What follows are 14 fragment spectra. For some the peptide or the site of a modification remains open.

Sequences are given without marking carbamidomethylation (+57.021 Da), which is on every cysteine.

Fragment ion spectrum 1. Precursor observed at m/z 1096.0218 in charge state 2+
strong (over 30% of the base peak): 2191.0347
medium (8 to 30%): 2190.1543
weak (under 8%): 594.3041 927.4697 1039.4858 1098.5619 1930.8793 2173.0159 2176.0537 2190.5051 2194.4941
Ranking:
  IFSGEGSDELTQGYIYFHK (prob. 60%)
Fragment annotation:
2191.0347	parent
1930.8793	y17
594.3041	y4
927.4697	y7
1039.4858	y18^2

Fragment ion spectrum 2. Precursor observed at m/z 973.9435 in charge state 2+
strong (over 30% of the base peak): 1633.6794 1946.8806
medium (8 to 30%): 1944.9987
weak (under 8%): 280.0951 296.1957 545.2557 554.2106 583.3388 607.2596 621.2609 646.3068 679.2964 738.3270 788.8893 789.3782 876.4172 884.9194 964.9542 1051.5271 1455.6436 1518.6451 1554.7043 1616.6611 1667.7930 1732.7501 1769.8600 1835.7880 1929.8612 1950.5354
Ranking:
  ITVPGNFQGHSGAQCITC (prob. 90%)
Monoisotopic mass: 1945.8775 Da
Intensity explained: 82%
Peptide ends: one end was not made by the enzyme
Fragment annotation:
1946.8806	parent
1633.6794	y15
1732.7501	y16
1616.6611	y15-NH3
280.0951	y2
884.9194	b17^2
1554.7043	b15
1667.7930	b16
296.1957	b3-H2O
876.4172	b17-NH3^2
1051.5271	b10

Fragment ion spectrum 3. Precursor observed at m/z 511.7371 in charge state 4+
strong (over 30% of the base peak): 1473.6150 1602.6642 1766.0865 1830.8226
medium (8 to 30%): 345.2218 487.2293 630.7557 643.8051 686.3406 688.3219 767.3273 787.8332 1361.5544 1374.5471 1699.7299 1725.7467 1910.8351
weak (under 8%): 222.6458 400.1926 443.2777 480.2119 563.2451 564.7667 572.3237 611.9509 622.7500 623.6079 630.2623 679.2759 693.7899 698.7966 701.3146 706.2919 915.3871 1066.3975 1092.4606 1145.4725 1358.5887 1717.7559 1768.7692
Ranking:
  VNPTVFFDITADDEPLGR + a calcium ion in place of two protons (+37.947 Da) (site open) (prob. 40%)
Fragment annotation:
1473.6150	b13
1602.6642	b14
1830.8226	y16
345.2218	y3
767.3273	y13^2
686.3406	y6
1699.7299	b15
487.2293	y9^2
1358.5887	b12
693.7899	y12^2

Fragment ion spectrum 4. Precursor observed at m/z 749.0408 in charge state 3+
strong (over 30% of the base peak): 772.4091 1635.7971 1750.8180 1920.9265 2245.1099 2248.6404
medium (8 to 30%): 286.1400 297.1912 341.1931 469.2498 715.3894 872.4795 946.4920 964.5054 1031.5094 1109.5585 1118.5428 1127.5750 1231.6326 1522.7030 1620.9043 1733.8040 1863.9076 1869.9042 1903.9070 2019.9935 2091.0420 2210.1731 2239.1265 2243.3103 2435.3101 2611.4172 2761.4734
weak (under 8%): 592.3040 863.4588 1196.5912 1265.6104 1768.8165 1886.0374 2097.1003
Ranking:
  GPAVGIDLGTT[-18.0106]YSCVGVFQHGK (prob. 45%)
  GPAVGIDLGT[-18.0106]TYSCVGVFQHGK (prob. 40%)
The site of the modification is ambiguous.
Fragment annotation under the best match:
772.4091	y7
2245.1099	parent
1920.9265	y18
1750.8180	y16
1635.7971	y15
2019.9935	y19
1118.5428	y10
1522.7030	y14
1031.5094	y9
964.5054	b11
946.4920	b11-H2O
715.3894	y6
1733.8040	y16-NH3
1863.9076	y17
469.2498	y4
1903.9070	y18-NH3
341.1931	y3
1109.5585	b12-H2O
2091.0420	y20
1127.5750	b12
286.1400	int(GID)
863.4588	b10-H2O
592.3040	b7-H2O
1196.5912	b13-H2O

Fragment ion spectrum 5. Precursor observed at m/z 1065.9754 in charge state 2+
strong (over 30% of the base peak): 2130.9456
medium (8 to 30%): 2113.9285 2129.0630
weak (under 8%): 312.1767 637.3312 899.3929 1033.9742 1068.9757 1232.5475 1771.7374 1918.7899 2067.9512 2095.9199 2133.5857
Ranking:
  IVFNYDM[+15.9949]PEDSDTYLHR (prob. 90%)
Monoisotopic mass: 2129.9364 Da
Intensity explained: 75%
Peptide ends: one end was not made by the enzyme
Fragment annotation:
2130.9456	parent
1033.9742	parent-CH4SO^2
1918.7899	y15
1232.5475	y10
899.3929	b7
637.3312	b5
312.1767	y2

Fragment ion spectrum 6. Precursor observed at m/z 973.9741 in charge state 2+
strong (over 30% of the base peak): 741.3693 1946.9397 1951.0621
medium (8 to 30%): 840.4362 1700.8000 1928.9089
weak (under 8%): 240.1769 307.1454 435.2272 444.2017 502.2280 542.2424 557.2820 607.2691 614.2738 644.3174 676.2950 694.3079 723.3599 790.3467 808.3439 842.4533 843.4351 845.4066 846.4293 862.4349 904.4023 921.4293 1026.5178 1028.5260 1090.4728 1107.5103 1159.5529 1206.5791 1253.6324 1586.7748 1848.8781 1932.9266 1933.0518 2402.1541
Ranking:
  VFDTGSSNLWVPSIHCK (prob. 99%)
Monoisotopic mass: 1945.9356 Da
Intensity explained: 76%
Peptide ends: one end was not made by the enzyme
Fragment annotation:
1946.9397	parent
741.3693	y6
840.4362	y7
1700.8000	y15
1026.5178	y8
921.4293	b9
1206.5791	b11
904.4023	b9-NH3
444.2017	y3
557.2820	y4
808.3439	b8
644.3174	y5
1107.5103	b10
607.2691	b6
502.2280	b5-H2O
1253.6324	y10
676.2950	b7-H2O
694.3079	b7
723.3599	y6-H2O
307.1454	y2
1090.4728	b10-NH3

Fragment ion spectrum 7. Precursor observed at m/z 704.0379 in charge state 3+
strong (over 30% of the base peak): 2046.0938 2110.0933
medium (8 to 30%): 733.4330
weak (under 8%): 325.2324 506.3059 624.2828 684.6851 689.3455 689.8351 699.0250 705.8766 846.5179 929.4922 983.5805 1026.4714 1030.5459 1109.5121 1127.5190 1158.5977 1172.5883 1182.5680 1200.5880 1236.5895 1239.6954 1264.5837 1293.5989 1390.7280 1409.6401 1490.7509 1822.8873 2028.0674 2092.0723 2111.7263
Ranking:
  RP[+15.9949]VM[+15.9949]SNHTATHILNFALR (prob. 20%)
  RPVM[+15.9949]SNH[+15.9949]TATHILNFALR (prob. 15%)
The site of the modification is ambiguous.
Fragment annotation under the best match:
2110.0933	parent
733.4330	y6
1236.5895	a11
983.5805	y8
1264.5837	b11
846.5179	y7
1239.6954	y11-NH3
689.3455	b12^2
1026.4714	b9
1200.5880	b11-CH4SO
1127.5190	b10
1490.7509	b13
1822.8873	b16
1109.5121	b10-H2O
506.3059	y4
624.2828	b11-NH3^2

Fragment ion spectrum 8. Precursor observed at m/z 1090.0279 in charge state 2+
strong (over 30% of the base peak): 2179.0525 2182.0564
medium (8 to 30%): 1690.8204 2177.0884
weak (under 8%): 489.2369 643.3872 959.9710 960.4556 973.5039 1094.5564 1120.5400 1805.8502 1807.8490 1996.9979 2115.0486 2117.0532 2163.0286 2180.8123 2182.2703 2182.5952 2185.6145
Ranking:
  M[+15.9949]LLDPM[+31.9898]GGIVMTNDGNAILR (prob. 35%)
Fragment annotation:
2179.0525	parent
1690.8204	y16
489.2369	b4
1805.8502	y17
643.3872	y6
959.9710	y18^2
973.5039	y9

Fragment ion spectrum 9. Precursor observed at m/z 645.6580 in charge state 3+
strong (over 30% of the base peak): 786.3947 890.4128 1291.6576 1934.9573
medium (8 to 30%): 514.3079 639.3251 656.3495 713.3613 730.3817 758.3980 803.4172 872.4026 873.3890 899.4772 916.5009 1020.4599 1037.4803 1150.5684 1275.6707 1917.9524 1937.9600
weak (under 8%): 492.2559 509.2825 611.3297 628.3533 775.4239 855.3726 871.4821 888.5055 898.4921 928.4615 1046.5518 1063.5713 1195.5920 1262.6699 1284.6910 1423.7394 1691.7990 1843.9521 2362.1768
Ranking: unassigned

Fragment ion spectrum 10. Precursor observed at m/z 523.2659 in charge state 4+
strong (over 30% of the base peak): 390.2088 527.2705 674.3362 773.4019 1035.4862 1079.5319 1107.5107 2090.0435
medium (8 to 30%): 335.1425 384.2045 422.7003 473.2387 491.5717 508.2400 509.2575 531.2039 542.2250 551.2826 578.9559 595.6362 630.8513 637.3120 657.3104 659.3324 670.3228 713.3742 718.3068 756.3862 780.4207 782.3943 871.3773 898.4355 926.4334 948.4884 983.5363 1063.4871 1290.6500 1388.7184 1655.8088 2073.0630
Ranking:
  YVATLGVEVHPLVFHTNR with a calcium ion in place of two protons (+37.947 Da); the site is not settled (prob. 40%)
Fragment annotation:
2090.0435	parent
674.3362	y5
773.4019	y6
1107.5107	b10
527.2705	y4
390.2088	y3
1655.8088	y14
871.3773	b8
983.5363	y8
509.2575	y4-H2O
384.2045	int(VFH)
657.3104	y5-NH3
782.3943	b14^2
756.3862	y6-NH3
659.3324	b12^2

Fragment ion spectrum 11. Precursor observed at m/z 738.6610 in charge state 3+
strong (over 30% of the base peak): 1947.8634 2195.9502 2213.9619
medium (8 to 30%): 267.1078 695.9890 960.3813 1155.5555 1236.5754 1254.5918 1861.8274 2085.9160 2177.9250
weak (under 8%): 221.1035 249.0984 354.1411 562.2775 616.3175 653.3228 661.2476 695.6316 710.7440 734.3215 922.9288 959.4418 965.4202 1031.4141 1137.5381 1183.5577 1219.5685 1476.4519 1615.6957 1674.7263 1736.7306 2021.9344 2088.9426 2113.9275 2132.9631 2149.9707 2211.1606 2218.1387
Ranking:
  EHSSVLVM[+15.9949]FHAPW[+15.9949]CGHCK (prob. 20%)
  EHSSVLVM[+15.9949]FHAP[+15.9949]WCGHCK (prob. 15%)
The site of the modification is ambiguous.
Fragment annotation under the best match:
2213.9619	parent
1947.8634	y16
960.3813	y7
1254.5918	b11
1236.5754	b11-H2O
267.1078	b2
1155.5555	a10
1183.5577	b10
653.3228	b6
1031.4141	y8
354.1411	b3
661.2476	y5
249.0984	b2-H2O
965.4202	y16-H2O^2
1674.7263	y13

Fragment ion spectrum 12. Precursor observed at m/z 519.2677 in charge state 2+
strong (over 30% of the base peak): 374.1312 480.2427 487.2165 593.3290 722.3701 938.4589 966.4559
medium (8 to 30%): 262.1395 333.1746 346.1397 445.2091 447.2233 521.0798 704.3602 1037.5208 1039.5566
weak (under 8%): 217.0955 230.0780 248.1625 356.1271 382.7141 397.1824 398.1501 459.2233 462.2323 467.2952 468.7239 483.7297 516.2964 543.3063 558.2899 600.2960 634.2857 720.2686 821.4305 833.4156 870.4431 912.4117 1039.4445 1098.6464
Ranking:
  VS[-18.0106]FELFADK (prob. 75%)
Fragment annotation:
722.3701	y6
938.4589	y8
480.2427	y4
593.3290	y5
333.1746	y3
1037.5208	parent
262.1395	y2
704.3602	y6-H2O
346.1397	int(S[-18.0106]FE)
447.2233	int(LFAD)
445.2091	b4
459.2233	int(S[-18.0106]FEL)
462.2323	y4-H2O
558.2899	b5

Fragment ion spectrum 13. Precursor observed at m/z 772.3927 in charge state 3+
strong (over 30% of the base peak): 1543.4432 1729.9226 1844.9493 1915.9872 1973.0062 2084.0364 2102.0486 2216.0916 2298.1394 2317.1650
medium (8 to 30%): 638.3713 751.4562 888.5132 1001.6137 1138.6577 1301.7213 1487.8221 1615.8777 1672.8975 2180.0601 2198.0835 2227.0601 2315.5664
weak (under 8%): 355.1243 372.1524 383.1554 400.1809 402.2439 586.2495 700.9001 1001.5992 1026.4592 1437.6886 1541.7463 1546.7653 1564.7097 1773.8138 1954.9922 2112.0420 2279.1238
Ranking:
  VNEGADGGQSVYHIHLHVLGGR (prob. 99%)
Monoisotopic mass: 2314.1567 Da
Intensity explained: 72%
Peptide ends: one end was not made by the enzyme
Fragment annotation:
1973.0062	y19
2102.0486	y20
1844.9493	y17
1729.9226	y16
2216.0916	y21
1915.9872	y18
2084.0364	b20
1487.8221	y13
1672.8975	y15
888.5132	y8
638.3713	y6
2198.0835	y21-H2O
1301.7213	y11
1138.6577	y10
751.4562	y7
1615.8777	y14
1954.9922	y19-H2O
586.2495	b6
383.1554	b4-NH3
1001.5992	y9
400.1809	b4
700.9001	y12^2
1564.7097	b15
372.1524	int(NEGA)
402.2439	y4

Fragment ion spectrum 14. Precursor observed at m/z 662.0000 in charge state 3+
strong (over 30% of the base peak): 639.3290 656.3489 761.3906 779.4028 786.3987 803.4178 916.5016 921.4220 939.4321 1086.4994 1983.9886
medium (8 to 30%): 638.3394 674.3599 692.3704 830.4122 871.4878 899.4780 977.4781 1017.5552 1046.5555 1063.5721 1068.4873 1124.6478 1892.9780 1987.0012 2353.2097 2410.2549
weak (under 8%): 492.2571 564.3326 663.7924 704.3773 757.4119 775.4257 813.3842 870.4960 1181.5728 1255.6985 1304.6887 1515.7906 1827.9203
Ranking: no peptide assigned

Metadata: The sample was prepared from Mus musculus. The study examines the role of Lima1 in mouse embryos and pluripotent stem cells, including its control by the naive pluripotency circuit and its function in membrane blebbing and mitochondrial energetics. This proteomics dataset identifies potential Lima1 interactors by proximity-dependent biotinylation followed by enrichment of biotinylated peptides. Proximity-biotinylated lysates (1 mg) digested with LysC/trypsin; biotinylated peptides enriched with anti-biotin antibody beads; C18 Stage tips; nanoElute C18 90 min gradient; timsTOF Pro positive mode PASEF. Digestion: trypsin. Source instrument: timsTOF Pro. Processing: isotope clusters collapsed and converted to charge 1; other peaks left as measured.